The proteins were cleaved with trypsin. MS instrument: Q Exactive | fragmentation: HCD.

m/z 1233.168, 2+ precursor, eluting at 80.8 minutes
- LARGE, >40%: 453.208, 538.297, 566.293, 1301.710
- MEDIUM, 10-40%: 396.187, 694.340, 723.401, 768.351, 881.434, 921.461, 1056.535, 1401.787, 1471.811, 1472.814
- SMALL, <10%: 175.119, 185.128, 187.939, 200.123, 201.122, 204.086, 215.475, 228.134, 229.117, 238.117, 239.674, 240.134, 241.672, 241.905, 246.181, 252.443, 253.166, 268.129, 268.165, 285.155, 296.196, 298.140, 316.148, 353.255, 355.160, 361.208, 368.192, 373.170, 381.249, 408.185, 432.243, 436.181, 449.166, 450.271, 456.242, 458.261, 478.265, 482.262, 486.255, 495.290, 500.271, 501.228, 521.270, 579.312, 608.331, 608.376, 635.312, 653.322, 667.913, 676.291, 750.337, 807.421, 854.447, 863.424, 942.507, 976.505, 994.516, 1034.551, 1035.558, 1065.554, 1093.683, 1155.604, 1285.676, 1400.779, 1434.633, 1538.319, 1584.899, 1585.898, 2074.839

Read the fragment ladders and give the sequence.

For precursor m/z 1233.168 and charge 2+: neutral mass 2464.321 Da.

y-ion ladder, read starting at the C-terminus, from H2O plus a proton (19.018):
y2 246.181: +227.163 = tentatively K + V, order unknown
y3 361.208: +115.027 = D
y4 432.243: +71.035 = A
y5 579.312: +147.069 = F
y6 694.340: +115.028 = D
y7 807.421: +113.081 = L/I
y8 921.461: +114.040 = N
y9 1034.551: +113.090 = L/I
y? 1301.710: +267.159 = a stretch of undetermined residues
y? 1400.779: +99.069 = V
y? 1471.811: +71.032 = A
y? 1584.899: +113.088 = L/I
Last y ion to MH+: 880.43 = a stretch of undetermined residues

The b-ion series, read from the N-terminus, with a start of 1.007 (one proton):
b? 268.129: +267.122 = a stretch of undetermined residues
b? 396.187: +128.058 = Q
b? 453.208: +57.021 = G
b? 566.293: +113.085 = L/I
b? 653.322: +87.029 = S
b? 768.351: +115.029 = D
b? 881.434: +113.083 = L/I
b? 994.516: +113.082 = L/I
b? 1065.554: +71.038 = A

Reading, N- to C-terminus: [267.122 Da]QGLSDLLAV[267.159 Da]LNLDFAD[227.163 Da] (unresolved stretches are given as masses). Leu and Ile weigh the same, so both are written L.

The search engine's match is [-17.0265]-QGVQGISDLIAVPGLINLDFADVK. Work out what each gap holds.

267.122: [-17.0265]-QGV, 267.122 by calculation
267.159: PGL, 267.158 by calculation
227.163: VK, 227.163 by calculation
The whole peptide comes to 2464.321 Da, against 2464.321 measured.

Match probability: 99%
Ion assignments: 453.208 is b5, 1301.710 is y12, 566.293 is b6, 538.297 is a6, 396.187 is b4, 768.351 is b8, 881.434 is b9, 1401.787 is y13 isotope, 921.461 is y8, 694.340 is y6, 1471.811 is y14, 750.337 is b8-H2O, 994.516 is b10, 268.165 is AVP internal, 653.322 is b7, 608.376 is PGLINL internal, 635.312 is b7-H2O, 285.155 is GVQ internal, 1400.779 is y13, 579.312 is y5, 268.129 is b3, 240.134 is a3, 246.181 is y2, 316.148 is ISD internal, 228.134 is VQ internal, 863.424 is b9-H2O, 1035.558 is y9 isotope, 436.181 is b5-NH3, 373.170 is GISD internal, 1584.899 is y15, 1034.551 is y9, 807.421 is y7, 381.249 is IAVP internal, 495.290 is PGLIN internal, 1065.554 is b11, 456.242 is INLD internal, 432.243 is y4, 368.192 is a4, 976.505 is b10-H2O, 229.117 is DL internal, 449.166 is DFAD internal, 361.208 is y3, 201.122 is IS internal, 298.140 is ISD-H2O internal, 185.128 is IA internal